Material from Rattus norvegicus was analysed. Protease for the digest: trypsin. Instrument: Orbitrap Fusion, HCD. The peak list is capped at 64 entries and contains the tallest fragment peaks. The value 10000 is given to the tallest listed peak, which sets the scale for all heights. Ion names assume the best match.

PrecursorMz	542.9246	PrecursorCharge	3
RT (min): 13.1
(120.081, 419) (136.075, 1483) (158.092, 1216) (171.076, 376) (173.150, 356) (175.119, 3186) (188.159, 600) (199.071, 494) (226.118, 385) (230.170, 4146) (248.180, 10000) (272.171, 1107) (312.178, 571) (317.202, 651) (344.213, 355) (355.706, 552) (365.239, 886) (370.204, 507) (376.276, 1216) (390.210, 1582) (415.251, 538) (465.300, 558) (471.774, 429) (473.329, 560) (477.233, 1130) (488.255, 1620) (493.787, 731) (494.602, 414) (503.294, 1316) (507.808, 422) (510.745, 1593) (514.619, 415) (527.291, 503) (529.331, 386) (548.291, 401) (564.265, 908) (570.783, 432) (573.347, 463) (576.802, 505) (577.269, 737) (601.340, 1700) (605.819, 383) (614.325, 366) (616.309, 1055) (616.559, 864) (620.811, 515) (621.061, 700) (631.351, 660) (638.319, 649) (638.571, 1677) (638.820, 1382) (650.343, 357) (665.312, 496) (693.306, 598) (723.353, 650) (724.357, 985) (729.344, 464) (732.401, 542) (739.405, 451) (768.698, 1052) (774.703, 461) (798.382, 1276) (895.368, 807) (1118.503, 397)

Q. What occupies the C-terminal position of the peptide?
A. R (arginine).

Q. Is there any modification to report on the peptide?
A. Yes. What should be reported: a TMT 6/10/11-plex tag on the N-terminus and carbamidomethylation on C2.

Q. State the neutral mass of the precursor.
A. 1625.752 Da, found by subtracting 1.00728 from the m/z and multiplying the difference by 3.

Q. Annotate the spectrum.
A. y1 (175.12); y3 (390.21); y4 (503.29); y5 (631.35); y6 (732.40); b1 (317.20); b2 (477.23); b3 (564.27); b4 (693.31); b6 (895.37); y1-NH3 (158.09); y5-NH3 (614.33); a4 (665.31); cleaved tag (230.17)

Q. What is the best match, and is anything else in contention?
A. [TMT6plex]-SC[Carbamidomethyl]SESDTQLSQR - 0.99

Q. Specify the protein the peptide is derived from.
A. E3 ubiquitin ligase Rnf157 (Rnf157, M0R5D6), residues 453 to 464; it is shared, with other genes numbering 1.